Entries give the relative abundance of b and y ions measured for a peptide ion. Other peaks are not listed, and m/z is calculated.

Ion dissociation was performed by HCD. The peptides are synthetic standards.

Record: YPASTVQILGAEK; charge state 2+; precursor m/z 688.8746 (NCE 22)
607.34,100 (y12++)
261.12,25 (b2+)
1116.63,24 (y11+)
332.16,20 (b3+)
404.21,19 (y4+)
1045.59,17 (y10+)
758.44,15 (y7+)
857.51,11 (y8+)
958.56,11 (y9+)
517.30,10 (y5+)
419.19,10 (b4+)
619.31,7 (b6+)
630.38,7 (y6+)
147.11,6 (y1+)
276.16,6 (y2+)
520.24,6 (b5+)
973.54,4 (b9+)
860.45,4 (b8+)
558.82,3 (y11++)
1213.68,3 (y12+)
1230.64,3 (b12+)
747.37,3 (b7+)
347.19,3 (y3+)
1101.59,2 (b11+)
1030.56,1 (b10+)
479.78,1 (y9++)
523.30,1 (y10++)

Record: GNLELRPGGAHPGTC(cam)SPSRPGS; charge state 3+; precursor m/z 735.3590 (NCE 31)
551.75,100 (y11++)
1102.58,84 (b11+)
965.52,30 (b10+)
1005.44,21 (y10+)
600.31,21 (y6+)
600.32,21 (b12++)
687.34,14 (y7+)
847.37,12 (y8+)
948.42,9 (y9+)
260.12,8 (y3+)
761.35,8 (y16++)
172.07,7 (b2+)
628.83,7 (b13++)
960.46,6 (y19++)
1017.00,5 (y20++)
683.38,4 (b6+)
895.94,4 (y18++)
679.35,3 (b14++)
620.28,3 (y12++)
285.16,3 (b3+)
839.40,2 (y17++)
802.88,2 (b16++)
759.37,2 (b15++)
414.20,1 (b4+)
163.07,1 (y2+)

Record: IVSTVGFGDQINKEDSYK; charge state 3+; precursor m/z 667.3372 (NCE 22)
894.43,100 (y16++)
750.85,34 (y13++)
213.16,33 (b2+)
800.39,11 (y14++)
850.91,10 (y15++)
943.96,5 (y17++)
648.81,4 (y11++)
722.34,4 (y12++)
300.19,3 (b3+)
500.31,3 (b5+)
401.24,2 (b4+)
397.21,2 (y3+)
147.11,1 (y1+)
562.78,1 (y9++)

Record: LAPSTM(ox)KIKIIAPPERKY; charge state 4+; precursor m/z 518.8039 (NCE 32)
395.22,100 (y6++)
550.33,66 (b10++)
789.43,63 (y6+)
630.03,47 (y16+++)
692.37,45 (y5+)
185.13,40 (b2+)
860.46,20 (y7+)
182.08,17 (y1+)
597.68,16 (y15+++)
430.73,13 (y7++)
493.79,13 (b9++)
973.55,8 (y8+)
595.32,7 (y4+)
568.67,6 (y14+++)
346.69,6 (y5++)
487.28,5 (y8++)
466.28,5 (y3+)
543.82,5 (y9++)
1099.65,4 (b10+)
607.87,4 (y10++)
233.64,4 (y3++)
653.71,3 (y17+++)
896.01,3 (y15++)
852.50,3 (y14++)
405.58,2 (y10+++)
1086.63,2 (y9+)
310.18,2 (y2+)
367.22,2 (b10+++)
728.46,2 (y12++)
664.41,1 (y11++)
801.97,1 (y13++)
443.27,1 (y11+++)
986.57,1 (b9+)
282.18,1 (b3+)
534.98,1 (y13+++)
858.48,1 (b8+)
493.30,1 (b14+++)
1214.73,1 (y10+)
199.11,1 (y4+++)

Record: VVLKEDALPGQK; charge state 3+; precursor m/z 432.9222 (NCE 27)
429.25,100 (y4+)
755.43,52 (b7+)
549.81,33 (y10++)
215.13,25 (y4++)
857.44,21 (y8+)
493.27,17 (y9++)
599.35,17 (y11++)
332.19,12 (y3+)
199.14,11 (b2+)
147.11,11 (y1+)
684.39,6 (b6+)
728.39,5 (y7+)
542.33,4 (y5+)
868.51,3 (b8+)
985.53,3 (y9+)
275.17,3 (y2+)
569.37,2 (b5+)
378.22,2 (b7++)
271.67,1 (y5++)
342.70,1 (b6++)
440.32,1 (b4+)
312.23,1 (b3+)

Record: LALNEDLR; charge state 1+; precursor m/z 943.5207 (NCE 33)
288.20,100 (y2+)
175.12,23 (y1+)
403.23,9 (y3+)
656.33,7 (b6+)
541.30,4 (b5+)
185.13,4 (b2+)
759.40,4 (y6+)
412.26,3 (b4+)
532.27,2 (y4+)

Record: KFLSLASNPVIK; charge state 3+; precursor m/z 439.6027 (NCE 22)
589.37,100 (b5+)
657.39,93 (y6+)
456.32,69 (y4+)
728.43,42 (y7+)
476.29,41 (b4+)
660.41,30 (b6+)
570.36,29 (y5+)
228.66,17 (y4++)
364.72,13 (y7++)
147.11,11 (y1+)
329.20,10 (y6++)
747.44,9 (b7+)
330.71,9 (b6++)
260.20,9 (y2+)
861.48,7 (b8+)
389.25,6 (b3+)
374.22,5 (b7++)
285.68,5 (y5++)
359.27,3 (y3+)
479.77,3 (b9++)
529.31,2 (b10++)
431.25,2 (b8++)
1057.60,2 (b10+)
421.26,2 (y8++)
295.19,2 (b5++)
841.51,1 (y8+)
276.17,1 (b2+)
585.85,1 (b11++)

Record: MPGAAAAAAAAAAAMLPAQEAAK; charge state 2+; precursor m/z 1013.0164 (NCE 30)
714.38,100 (y7+)
1242.65,29 (y13+)
1313.69,29 (y14+)
1171.61,28 (y12+)
1100.58,26 (y11+)
641.31,24 (b8+)
570.27,24 (b7+)
712.34,24 (b9+)
1384.73,24 (y15+)
1029.54,23 (y10+)
827.46,23 (y8+)
499.23,21 (b6+)
958.50,18 (y9+)
783.38,18 (b10+)
1455.76,17 (y16+)
428.20,16 (b5+)
854.42,15 (b11+)
1526.80,11 (y17+)
925.46,11 (b12+)
357.16,11 (b4+)
286.12,10 (b3+)
1597.84,8 (y18+)
1067.53,8 (b14+)
546.29,8 (y5+)
418.23,7 (y4+)
289.19,6 (y3+)
996.49,6 (b13+)
229.10,5 (b2+)
1668.87,3 (y19+)
147.11,3 (y1+)
218.15,2 (y2+)

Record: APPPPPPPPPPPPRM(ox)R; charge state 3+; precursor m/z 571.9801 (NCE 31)
676.37,100 (y12++)
627.84,93 (y11++)
579.32,92 (y10++)
724.90,59 (y13++)
773.42,50 (y14++)
169.10,47 (b2+)
530.79,37 (y9++)
482.26,19 (y8++)
266.15,13 (b3+)
363.20,9 (b4+)
963.52,8 (y8+)
175.12,8 (y1+)

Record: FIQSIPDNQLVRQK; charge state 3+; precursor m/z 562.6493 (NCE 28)
713.39,100 (y12++)
549.31,76 (y9++)
649.36,48 (y11++)
1097.61,25 (y9+)
261.16,18 (b2+)
605.85,13 (y10++)
389.22,7 (b3+)
431.27,6 (y3+)
769.94,6 (y13++)
770.42,6 (b13++)
885.53,3 (y7+)
530.34,3 (y4+)
643.42,2 (y5+)
443.27,2 (y7++)
147.11,2 (y1+)
476.25,1 (b4+)

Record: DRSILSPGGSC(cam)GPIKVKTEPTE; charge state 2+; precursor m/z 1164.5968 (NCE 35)
992.02,100 (b19++)
672.37,92 (b6+)
346.16,80 (y3+)
812.93,74 (b16++)
704.35,66 (y6+)
876.97,55 (b17++)
585.34,53 (b5+)
1187.55,44 (b12+)
249.11,38 (y2+)
1397.68,29 (b14+)
1091.07,28 (b21++)
803.41,25 (y7+)
970.50,24 (b10+)
1107.08,24 (y21++)
927.50,20 (b18++)
931.51,19 (y8+)
472.25,17 (b4+)
1040.55,16 (b20++)
1130.53,15 (b11+)
272.14,14 (b2+)
475.20,10 (y4+)
359.17,8 (b3+)